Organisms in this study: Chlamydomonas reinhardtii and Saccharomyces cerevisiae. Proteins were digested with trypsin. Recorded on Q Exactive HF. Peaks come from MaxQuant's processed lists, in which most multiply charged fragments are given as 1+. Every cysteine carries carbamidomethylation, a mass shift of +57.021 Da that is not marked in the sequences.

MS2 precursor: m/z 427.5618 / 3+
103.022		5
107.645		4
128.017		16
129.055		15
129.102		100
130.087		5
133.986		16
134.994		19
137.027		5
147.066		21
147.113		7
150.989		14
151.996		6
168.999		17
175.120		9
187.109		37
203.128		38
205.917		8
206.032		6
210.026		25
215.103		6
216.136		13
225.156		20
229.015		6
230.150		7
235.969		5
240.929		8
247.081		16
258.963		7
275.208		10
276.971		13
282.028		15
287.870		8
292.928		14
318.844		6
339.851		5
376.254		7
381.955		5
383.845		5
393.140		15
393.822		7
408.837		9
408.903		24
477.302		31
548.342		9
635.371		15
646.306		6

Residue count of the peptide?
12 residues long.

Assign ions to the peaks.
y1 = 147.113, y2 = 275.208, y3 = 376.254, y4 = 477.302, y5 = 548.342, y6 = 635.371, b2 = 216.136, b6 = 646.306, y1-H2O = 129.102, y1-NH3 = 130.087, y4-H2O++ = 230.150

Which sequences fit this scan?
1. SKDVTDSATTKK (0.99)

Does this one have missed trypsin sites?
2, after K2 and K11.

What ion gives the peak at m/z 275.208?
m/z 275.208: y2, the last 2 residues (KK), charge 1+.

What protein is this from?
Suppressor protein STM1 (STM1, P39015, Saccharomyces cerevisiae), residues 73 to 84.

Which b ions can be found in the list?
b2 and b6.